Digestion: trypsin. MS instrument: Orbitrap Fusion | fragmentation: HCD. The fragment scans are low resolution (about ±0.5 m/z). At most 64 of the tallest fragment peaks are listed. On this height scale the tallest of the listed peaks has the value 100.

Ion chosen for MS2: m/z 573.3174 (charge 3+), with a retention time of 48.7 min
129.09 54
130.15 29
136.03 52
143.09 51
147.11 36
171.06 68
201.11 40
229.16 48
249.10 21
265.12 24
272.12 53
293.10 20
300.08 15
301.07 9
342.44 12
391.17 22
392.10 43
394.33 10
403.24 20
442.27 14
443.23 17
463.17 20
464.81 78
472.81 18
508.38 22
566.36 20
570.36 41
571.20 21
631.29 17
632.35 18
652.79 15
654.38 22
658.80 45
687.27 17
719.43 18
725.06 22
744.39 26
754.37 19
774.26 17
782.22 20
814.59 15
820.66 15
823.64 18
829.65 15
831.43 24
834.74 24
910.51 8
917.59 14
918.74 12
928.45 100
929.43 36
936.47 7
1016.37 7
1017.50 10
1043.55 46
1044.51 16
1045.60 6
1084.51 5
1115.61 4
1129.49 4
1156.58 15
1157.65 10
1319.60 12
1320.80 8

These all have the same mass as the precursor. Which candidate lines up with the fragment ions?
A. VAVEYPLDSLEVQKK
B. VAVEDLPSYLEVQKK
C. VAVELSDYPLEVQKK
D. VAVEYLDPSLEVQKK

The answer is D.

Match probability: 0.99
Marked peaks: y1-H2O (129.09); Imm-Y (136.03); a2 (143.09); y1 (147.11); b2 (171.06); y3 (403.24); y8²⁺ (464.81); y5 (631.29); b12²⁺ (658.80); y12²⁺ (725.06); y6 (744.39); y13²⁺ (774.26); y7 (831.43); y8-H2O (910.51); y8 (928.45); y8 13C (929.43); y9 (1043.55); y9 13C (1044.51); y10 (1156.58); y10 13C (1157.65); y11 (1319.60)